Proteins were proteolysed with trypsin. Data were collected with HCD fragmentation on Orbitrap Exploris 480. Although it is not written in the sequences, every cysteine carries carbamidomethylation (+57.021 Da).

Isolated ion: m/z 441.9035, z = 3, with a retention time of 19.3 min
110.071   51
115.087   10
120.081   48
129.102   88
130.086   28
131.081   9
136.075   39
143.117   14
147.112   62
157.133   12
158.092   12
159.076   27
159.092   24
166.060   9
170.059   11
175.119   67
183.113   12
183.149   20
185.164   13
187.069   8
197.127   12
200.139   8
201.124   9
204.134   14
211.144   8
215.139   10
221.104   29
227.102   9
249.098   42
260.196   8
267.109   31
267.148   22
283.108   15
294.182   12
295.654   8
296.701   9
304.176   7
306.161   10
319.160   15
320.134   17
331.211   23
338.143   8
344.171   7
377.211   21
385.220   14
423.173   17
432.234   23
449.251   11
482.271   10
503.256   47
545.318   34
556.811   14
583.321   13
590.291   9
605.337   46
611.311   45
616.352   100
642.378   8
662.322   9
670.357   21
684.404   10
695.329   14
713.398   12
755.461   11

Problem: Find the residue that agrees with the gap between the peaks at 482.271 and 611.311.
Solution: Peak-to-peak difference 129.040; matches glutamate (E), residue mass 129.043.

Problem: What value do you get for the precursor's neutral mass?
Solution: Computed: 1322.689 Da. Method: (m/z − 1.00728) × 3.

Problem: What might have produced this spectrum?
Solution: {"VREPEPLGN[Deamidated]GVR": "high, 98%"}

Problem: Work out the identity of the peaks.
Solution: 175.12 [y1]; 120.08 [b2-NH3++]; 503.26 [y5]; 611.31 [b5]; 331.21 [y3]; 385.22 [b3]; 583.32 [a5]; 158.09 [y1-NH3]; 713.40 [y7]; 482.27 [b4]; 306.16 [b5++]

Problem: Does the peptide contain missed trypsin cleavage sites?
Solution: Cleavage did not occur after R2; the total is 1.

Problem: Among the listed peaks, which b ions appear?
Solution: b3, b4 and b5.

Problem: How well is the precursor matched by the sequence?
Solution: By calculation the m/z is 441.9054, which means an error of -4.2 ppm.

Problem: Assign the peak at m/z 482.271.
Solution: m/z 482.271 represents b4, namely the first 4 residues (VREP), charge 1+.